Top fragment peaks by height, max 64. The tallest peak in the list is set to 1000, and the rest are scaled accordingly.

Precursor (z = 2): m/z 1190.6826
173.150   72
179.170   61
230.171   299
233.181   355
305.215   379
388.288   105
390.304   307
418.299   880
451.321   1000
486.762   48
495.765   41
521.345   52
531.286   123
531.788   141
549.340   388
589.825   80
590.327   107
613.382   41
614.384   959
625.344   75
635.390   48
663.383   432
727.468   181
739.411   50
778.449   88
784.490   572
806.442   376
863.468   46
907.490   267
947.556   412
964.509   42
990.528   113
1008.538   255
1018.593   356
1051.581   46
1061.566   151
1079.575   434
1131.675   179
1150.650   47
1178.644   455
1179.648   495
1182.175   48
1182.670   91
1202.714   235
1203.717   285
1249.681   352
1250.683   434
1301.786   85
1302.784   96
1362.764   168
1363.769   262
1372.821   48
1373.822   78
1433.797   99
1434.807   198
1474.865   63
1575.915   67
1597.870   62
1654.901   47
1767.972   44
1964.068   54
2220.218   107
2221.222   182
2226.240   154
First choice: [TMTpro]-LMNE[Methyl]TTAVALAYGIYK[TMTpro]
Assignment confidence: good
Modifications: a TMTpro tag on the N-terminus, methylation on E4 and a TMTpro tag on K16 | Formula: C97[13C]14H180N20[15N]4O30S | Calculated monoisotopic mass: 2379.3369 Da | Explained intensity: 81% | Bonds covered: 15 of 15 | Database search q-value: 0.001
Fragment assignments: whole tag (305.215); a1 (390.304); b1 (418.299); y1 (451.321); a2 (521.345); b2 (549.340); y2 (614.384); a3 (635.390); b3 (663.383); y3 (727.468); a4 (778.449); y4 (784.490); b4 (806.442); b5 (907.490); y5 (947.556); b6-H2O (990.528); b6 (1008.538); y6 (1018.593); a7 (1051.581); b7-H2O (1061.566); b7 (1079.575); y7 (1131.675); a8 (1150.650); b8 (1178.644); b8+i (1179.648); precursor-NH3²⁺ (1182.175); precursor-NH3²⁺+i (1182.670); y8 (1202.714); y8+i (1203.717); b9 (1249.681); b9+i (1250.683); y9 (1301.786); y9+i (1302.784); b10 (1362.764); b10+i (1363.769); y10 (1372.821); y10+i (1373.822); b11 (1433.797)

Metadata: Sample origin: Homo sapiens. Thermal proteome profiling of 20 childhood B cell precursor acute lymphoblastic leukemia cell lines was used to detect functional proteoform groups from peptide melting curves and to link proteoform thermal stability to drug sensitivity. Each TMTpro 16-plex set combines eight heating temperatures (41–63 °C) of two cell lines and was deeply fractionated by HiRIEF before LC-MS/MS. Sample conditions: material: cells; health: childhood B cell precursor acute lymphoblastic leukemia; extract: soluble protein after heat treatment; fraction: 56. Digestion enzyme: trypsin. MS instrument: Q Exactive HF | fragmentation: HCD.